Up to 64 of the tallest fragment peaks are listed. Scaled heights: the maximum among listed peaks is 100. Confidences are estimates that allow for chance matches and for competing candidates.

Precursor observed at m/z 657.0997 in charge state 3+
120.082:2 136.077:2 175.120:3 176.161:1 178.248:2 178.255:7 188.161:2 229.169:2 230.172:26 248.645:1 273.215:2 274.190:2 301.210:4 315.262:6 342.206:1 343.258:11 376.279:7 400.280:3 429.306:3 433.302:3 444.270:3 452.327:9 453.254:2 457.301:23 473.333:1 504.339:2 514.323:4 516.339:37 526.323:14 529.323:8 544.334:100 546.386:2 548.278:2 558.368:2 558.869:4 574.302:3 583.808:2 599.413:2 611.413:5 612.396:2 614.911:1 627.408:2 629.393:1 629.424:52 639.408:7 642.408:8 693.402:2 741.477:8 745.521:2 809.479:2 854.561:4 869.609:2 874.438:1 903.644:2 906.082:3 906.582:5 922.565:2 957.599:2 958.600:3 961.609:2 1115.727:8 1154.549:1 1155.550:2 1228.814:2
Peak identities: whole tag at 230.172, y4^2+ at 452.327, b3 at 529.323, y6 at 1115.727, b4 at 642.408, b5 at 741.477, y1 at 376.279, b1 at 301.210, b6 at 854.561, b2 at 400.280, y2 at 433.302, a1 at 273.215, y6^2+ at 558.368, y7 at 1228.814, y4 at 903.644, y7^2+ at 614.911
Rank 1: [TMT6plex]-AVELVLPDLK[TMT6plex]GK[TMT6plex]
Confidence in the match: 0.98
PTMs: a TMT 6/10/11-plex tag on the N-terminus, a TMT 6/10/11-plex tag on K10 and a TMT 6/10/11-plex tag on K12
Chemical formula: C83[13C]12H164N17[15N]3O23
Mass error: +9.2 ppm
Bond coverage: 9 of 11
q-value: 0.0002
Stretches of unproven order: P7-D8, L9-K10

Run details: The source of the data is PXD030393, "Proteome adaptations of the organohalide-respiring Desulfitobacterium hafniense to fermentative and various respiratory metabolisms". The sample under study is from Desulfitobacterium hafniense DCB-2. Sample conditions: strain: DCB-2; material: cells; extract: OFF-Gel peptide fraction; fraction: 07. The digestion used trypsin. MS2 spectra: HCD, acquired on Orbitrap Fusion Lumos.